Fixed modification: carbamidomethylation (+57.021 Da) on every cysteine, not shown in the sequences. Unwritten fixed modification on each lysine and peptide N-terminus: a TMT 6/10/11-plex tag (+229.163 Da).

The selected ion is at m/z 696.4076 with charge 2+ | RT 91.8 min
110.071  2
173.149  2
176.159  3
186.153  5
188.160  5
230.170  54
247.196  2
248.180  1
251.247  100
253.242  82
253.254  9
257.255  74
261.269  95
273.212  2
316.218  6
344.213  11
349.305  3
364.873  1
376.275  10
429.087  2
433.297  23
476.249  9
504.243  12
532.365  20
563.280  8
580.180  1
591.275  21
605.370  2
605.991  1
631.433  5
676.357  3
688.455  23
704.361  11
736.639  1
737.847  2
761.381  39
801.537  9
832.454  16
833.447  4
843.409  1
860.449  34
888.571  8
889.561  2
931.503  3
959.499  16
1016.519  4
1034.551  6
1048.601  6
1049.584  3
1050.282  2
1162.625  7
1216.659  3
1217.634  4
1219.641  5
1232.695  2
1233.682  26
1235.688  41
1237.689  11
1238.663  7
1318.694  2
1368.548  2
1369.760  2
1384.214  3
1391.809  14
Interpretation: NCSLGVVGK, probability 99%
Modified residues: only the fixed ones; Elemental formula: C54[13C]8H108N14[15N]2O17S; Explained intensity: 38%; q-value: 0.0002; Source protein: Uncharacterized protein (MGAL_10B032993, A0A8B6FF49); Position in protein: 51-59; Species: Mytilus galloprovincialis; Neutral mass: 1390.801 Da; Residues whose order the peaks leave open: none
Peak labels:
230.17 → intact tag
316.22 → y4^2+
344.21 → b1
376.28 → y1
433.30 → y2
476.25 → a2
504.24 → b2
532.37 → y3
563.28 → a3
591.28 → b3
631.43 → y4
688.46 → y5
704.36 → b4
761.38 → b5
801.54 → y6
832.45 → a6
860.45 → b6
888.57 → y7
1048.60 → y8
1391.81 → parent

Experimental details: Sample: Mytilus galloprovincialis. Sample conditions: run type: fraction series; material: gills; mixed conditions: control, solvent control (acetone) and TDCPP 10 µg/L at 7 and 28 days; extract: high pH reversed-phase peptide fraction; fraction: fraction 6. The sample was digested using trypsin. The experiment used LTQ Orbitrap Elite as its mass spectrometer.